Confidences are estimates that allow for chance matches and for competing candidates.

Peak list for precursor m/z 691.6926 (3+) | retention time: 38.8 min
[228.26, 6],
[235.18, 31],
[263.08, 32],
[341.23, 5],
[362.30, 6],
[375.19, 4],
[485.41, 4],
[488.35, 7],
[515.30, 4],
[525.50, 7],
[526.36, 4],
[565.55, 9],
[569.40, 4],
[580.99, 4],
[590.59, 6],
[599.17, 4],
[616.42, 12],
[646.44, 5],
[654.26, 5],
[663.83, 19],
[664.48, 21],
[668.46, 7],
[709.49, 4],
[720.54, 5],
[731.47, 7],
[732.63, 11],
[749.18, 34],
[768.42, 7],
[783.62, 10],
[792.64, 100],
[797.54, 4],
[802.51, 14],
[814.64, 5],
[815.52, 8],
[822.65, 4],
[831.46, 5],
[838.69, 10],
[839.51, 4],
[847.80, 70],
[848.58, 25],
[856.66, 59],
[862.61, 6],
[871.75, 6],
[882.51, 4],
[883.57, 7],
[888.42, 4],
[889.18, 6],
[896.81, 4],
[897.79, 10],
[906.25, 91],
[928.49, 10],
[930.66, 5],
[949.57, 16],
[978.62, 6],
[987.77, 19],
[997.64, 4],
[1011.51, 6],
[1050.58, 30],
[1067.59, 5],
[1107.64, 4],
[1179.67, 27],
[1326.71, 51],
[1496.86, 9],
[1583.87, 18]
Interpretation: VYVQSGIFETFADKLAER
Estimated confidence: high
Formula: C95H145N23O29 | Precursor mass error: -0.9 ppm | Explained intensity: 66% | Backbone bonds with an ion: 14 of 17 | Observed mass: 2072.056 Da | Order taken from the database: G6-I7, A16-R18
Annotated peaks: y3 (375.19), y4 (488.35), y5 (616.42), y6 (731.47), y7 (802.51), y8 (949.57), y9 (1050.58), y10 (1179.67), y10(2+) (590.59), y11 (1326.71), y11(2+) (663.83), y13 (1496.86), y13(2+) (749.18), y14 (1583.87), y14(2+) (792.64), y15(2+) (856.66), y16(2+) (906.25), y17(2+) (987.77), b2 (263.08), b3 (362.30), y14-H2O(2+) (783.62), y15-H2O(3+) (565.55), y17-H2O(2+) (978.62), b10-NH3 (1107.64), a2 (235.18)

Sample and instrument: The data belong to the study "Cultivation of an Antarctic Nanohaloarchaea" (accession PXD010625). Recorded for this sample: run type: fraction series; organism: Candidatus Nanohaloarchaeum antarcticus with Halorubrum lacusprofundi (enrichment co-culture); material: cells (whole cell protein extract); extract: SDS-PAGE gel slice, in-gel trypsin digest; fraction: gel slice 52-95 kDa. The proteins underwent trypsin digestion. Spectrometer: Orbitrap Fusion Lumos. Fragment masses are of low resolution, good to about 0.5 m/z.